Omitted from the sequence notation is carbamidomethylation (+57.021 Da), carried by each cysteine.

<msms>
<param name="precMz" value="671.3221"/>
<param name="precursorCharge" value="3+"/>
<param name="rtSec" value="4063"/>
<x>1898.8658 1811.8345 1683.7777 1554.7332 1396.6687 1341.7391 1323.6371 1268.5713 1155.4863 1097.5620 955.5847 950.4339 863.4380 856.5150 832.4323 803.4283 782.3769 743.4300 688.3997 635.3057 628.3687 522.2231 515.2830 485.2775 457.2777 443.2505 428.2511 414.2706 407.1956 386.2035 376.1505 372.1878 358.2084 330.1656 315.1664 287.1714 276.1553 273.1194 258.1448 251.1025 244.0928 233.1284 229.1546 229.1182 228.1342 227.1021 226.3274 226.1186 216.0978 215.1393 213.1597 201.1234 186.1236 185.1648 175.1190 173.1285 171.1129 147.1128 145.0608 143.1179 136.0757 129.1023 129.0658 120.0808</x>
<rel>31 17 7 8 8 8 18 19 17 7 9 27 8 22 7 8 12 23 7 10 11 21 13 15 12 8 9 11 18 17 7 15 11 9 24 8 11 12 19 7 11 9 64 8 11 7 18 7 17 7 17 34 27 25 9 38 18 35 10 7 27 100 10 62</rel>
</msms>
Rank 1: ISGAEGTKLDEEFLDMEK
Est. probability: 99%
Calculated monoisotopic mass: 2010.9456 Da
Error: -0.6 ppm
Matched intensity: 44%
Backbone bonds with an ion: 14 of 17
Taxon: Rattus norvegicus
Measured neutral mass: 2010.944 Da
Order taken from the database: G6-T7, D10-E12
Ions assigned:
147.11	y1 +K
276.16	y2 +E
407.20	y3 +M
522.22	y4 +D
635.31	y5 +L
782.38	y6 +F
1155.49	y9 +DEE
1268.57	y10 +L
1396.67	y11 +K
1554.73	y13 +GT
1683.78	y14 +E
1811.83	y16 +GA
1898.87	y17 +S
201.12	b2 +IS
258.14	b3 +G
129.10	y1-H2O
173.13	a2
216.10	internal SGA
287.17	internal GTK
120.08	immonium F
Probable co-eluting peptide: LGGSAVISLEGKPL/2 at m/z 670.89, with b2 171.11, b3 228.13, y2 229.15, b4 315.17, b5 386.20, y4 414.27, y7 743.43, y8 856.52, y9 955.58

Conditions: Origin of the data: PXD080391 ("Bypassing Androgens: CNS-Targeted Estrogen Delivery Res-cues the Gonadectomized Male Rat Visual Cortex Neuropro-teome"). Species: Rattus norvegicus. The proteins were cleaved with trypsin. The data come from Orbitrap Exploris 480.